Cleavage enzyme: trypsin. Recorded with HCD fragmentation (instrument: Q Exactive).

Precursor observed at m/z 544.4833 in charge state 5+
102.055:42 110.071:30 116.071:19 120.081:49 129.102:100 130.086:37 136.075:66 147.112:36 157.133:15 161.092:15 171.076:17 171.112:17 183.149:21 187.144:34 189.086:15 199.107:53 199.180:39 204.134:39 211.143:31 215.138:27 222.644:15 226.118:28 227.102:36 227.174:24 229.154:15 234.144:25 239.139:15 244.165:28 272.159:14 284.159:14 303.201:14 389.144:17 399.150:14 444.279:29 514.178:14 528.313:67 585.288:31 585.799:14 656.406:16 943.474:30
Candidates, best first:
1. QGYGLTETTSAILITPEGDDKPGAVGK	90%
Mods: none; Monoisotopic mass: 2717.3760 Da; Share of listed intensity explained: 49%; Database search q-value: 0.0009; Observed mass: 2717.380 Da
Annotation: 129.102 [y1-H2O]; 528.313 [y6]; 136.075 [imm. Y]; 102.055 [imm. E]; 204.134 [y2]; 130.086 [y1-NH3]; 147.112 [y1]; 585.288 [y12++]; 943.474 [y10]; 226.118 [int PGA]; 389.144 [b4-NH3]; 656.406 [y7]; 303.201 [y3]; 399.150 [int PEGD]; 514.178 [int PEGDD]; 272.159 [int GLT]